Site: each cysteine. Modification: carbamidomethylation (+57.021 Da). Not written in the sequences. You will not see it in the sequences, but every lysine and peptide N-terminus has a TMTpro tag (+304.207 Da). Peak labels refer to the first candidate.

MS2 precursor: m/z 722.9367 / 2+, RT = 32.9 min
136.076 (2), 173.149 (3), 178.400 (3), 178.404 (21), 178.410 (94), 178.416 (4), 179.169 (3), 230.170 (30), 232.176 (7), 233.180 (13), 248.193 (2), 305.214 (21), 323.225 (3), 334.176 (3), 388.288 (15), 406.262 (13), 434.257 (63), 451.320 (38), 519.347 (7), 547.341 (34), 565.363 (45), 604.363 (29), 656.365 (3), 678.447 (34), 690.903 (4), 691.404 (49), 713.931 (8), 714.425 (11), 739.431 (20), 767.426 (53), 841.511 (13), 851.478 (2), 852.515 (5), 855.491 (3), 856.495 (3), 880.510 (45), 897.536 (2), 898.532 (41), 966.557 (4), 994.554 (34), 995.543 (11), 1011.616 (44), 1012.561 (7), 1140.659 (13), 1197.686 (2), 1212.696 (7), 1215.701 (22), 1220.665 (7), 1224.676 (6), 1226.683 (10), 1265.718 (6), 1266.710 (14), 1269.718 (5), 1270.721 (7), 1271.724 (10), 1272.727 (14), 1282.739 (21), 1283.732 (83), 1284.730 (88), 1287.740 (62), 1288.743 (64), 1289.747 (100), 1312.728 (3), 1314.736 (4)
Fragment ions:
* 136.076 = imm. Y
* 305.214 = cleaved tag
* 334.176 = int. LGY
* 406.262 = a_1
* 434.257 = b_1
* 451.320 = y_1
* 519.347 = a_2
* 547.341 = b_2
* 565.363 = y_2
* 604.363 = b_3
* 678.447 = y_3
* 713.931 = precursor-H2O 2+
* 714.425 = precursor-NH3 2+
* 739.431 = a_4
* 767.426 = b_4
* 841.511 = y_4
* 852.515 = a_5
* 880.510 = b_5
* 898.532 = y_5
* 966.557 = a_6
* 994.554 = b_6
* 1011.616 = y_6
Proposed sequence: ELGYLNK (99%)
Chemical formula: C54[13C]14H111N11[15N]4O18 | Monoisotopic mass: 1443.8583 Da | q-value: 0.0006 | Organism: Homo sapiens | Observed mass: 1443.859 Da | Stretches of unproven order: none

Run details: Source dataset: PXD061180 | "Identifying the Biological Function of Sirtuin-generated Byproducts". Taxonomy: Homo sapiens. The sample: strain: HCT116; material: cell lysate; extract: soluble fraction after 48-58 °C heat gradient; multiplexed treatments: water control, O-acetyl-ADP-ribose, ADP-ribose, nicotinamide, NAD, AMP (1 mM each). Enzymatic digestion was performed using trypsin. For these measurements the instrument was Orbitrap Fusion Lumos and fragmentation was done by HCD.